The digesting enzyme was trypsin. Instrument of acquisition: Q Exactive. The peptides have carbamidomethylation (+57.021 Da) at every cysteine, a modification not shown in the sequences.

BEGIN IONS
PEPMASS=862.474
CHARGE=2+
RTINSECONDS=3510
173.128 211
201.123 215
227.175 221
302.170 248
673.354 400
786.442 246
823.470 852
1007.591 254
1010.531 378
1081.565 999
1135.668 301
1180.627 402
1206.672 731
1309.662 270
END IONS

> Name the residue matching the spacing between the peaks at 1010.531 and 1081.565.
Delta = 71.034; match: alanine (A) (residue mass 71.037).

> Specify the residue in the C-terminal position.
Arginine [R].

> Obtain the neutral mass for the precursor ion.
1722.933 Da, i.e. (m/z − 1.00728) × 2.

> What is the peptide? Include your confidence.
TVTLEVASHLGDNLVR (prob. 0.99)

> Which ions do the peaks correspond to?
173.128 a(2) | 201.123 b(2) | 302.170 b(3) | 673.354 y(6) | 786.442 y(7) | 1010.531 y(9) | 1081.565 y(10) | 1180.627 y(11) | 1309.662 y(12)